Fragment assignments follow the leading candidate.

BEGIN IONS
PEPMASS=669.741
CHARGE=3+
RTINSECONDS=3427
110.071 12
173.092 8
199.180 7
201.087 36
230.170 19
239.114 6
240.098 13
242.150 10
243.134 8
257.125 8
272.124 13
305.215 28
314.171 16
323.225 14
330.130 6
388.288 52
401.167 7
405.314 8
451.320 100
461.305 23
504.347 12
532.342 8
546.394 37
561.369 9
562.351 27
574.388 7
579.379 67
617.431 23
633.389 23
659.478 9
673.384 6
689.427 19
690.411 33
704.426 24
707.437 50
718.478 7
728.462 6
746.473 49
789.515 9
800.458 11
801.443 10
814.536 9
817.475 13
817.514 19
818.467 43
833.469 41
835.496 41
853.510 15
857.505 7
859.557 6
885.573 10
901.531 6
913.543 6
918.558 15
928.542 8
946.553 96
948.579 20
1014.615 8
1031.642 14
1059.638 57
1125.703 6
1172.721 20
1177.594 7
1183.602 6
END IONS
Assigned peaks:
173.092	internal AE-28
201.087	internal AE
242.150	internal LQ
243.134	internal EL
257.125	internal QQ
272.124	internal AEA
305.215	intact tag
314.171	internal AEL
330.130	internal EAE
401.167	internal AEAE
451.320	y1
504.347	internal K[+304.2071]A
546.394	b2
561.369	y2-18
562.351	y2-17
579.379	y2
617.431	b3
633.389	internal K[+304.2071]AE
689.427	y3-18
690.411	y3-17
704.426	internal K[+304.2071]AEA
707.437	y3
718.478	a4
728.462	b4-18
746.473	b4
789.515	a5
817.514	b5
818.467	y4-17
835.496	y4
918.558	a6
928.542	b6-18
946.553	b6
948.579	y5
1031.642	a7
1059.638	b7
1172.721	b8
Sequence: LK[+304.2071]AEAELLQQQK[+304.2071]
Conf.: confident
Elemental formula: C77[13C]14H157N19[15N]4O26
Calculated monoisotopic mass: 2006.2021 Da
Explained intensity: 74%
Backbone bonds with an ion: 10 of 11
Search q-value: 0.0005
Organism: Rattus norvegicus
Order taken from the database: L1-K2

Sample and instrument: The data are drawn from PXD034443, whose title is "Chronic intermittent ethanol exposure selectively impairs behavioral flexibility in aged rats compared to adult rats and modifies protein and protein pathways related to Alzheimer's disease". The biological source of the sample is Rattus norvegicus. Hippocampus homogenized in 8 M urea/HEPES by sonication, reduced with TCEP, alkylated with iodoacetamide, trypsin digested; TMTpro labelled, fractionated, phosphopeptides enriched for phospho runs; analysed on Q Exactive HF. The sample: material: hippocampus; time: young adult (8 weeks old at start); tmt mix: ethanol gavage and water gavage rats; fraction: 1. Protease used: trypsin. What were the spectra measured on? Q Exactive HF.